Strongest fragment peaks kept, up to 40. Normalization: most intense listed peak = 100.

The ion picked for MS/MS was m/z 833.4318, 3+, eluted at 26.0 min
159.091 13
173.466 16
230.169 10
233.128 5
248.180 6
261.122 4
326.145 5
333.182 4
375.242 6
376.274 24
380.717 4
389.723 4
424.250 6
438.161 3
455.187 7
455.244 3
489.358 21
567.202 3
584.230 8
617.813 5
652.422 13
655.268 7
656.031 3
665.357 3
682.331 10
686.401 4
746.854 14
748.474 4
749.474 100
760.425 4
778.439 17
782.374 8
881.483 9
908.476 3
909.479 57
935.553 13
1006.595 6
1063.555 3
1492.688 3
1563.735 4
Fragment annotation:
159.091	W immonium
230.169	cleaved tag
233.128	int. PY-CO
261.122	int. PY
326.145	int. PGGN
333.182	b4++
375.242	y4++
376.274	y1
380.717	b5-H2O++
389.723	b5++
424.250	b1
455.187	int. PGGNE
455.244	b6++
489.358	y2
584.230	int. PGGNEE
617.813	b10++
652.422	y3
665.357	b4
682.331	b11++
746.854	b12++
749.474	y4
760.425	b5-H2O
778.439	b5
782.374	b13++
881.483	a6
909.479	b6
935.553	y5
1006.595	y6
1063.555	b8
1563.735	b13
Shortlist:
#1 [+229.1629]-H[+57.0215]GPSLMPGGNEEAWPYIK[+229.1629] (moderate, 70%)
#2 other (very weak, 30%)
Observed mass: 2497.274 Da

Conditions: Sample from Thermochaetoides thermophila. Recorded for this sample: strain: CGMCC 3.17990; material: mycelium; medium: CCM medium; time: 3 days growth; temperature: 30, 50 and 55 °C mixed in one TMT set; fraction: 6. Proteolysis was carried out with trypsin. Instrument = Q Exactive Plus; fragmentation = HCD.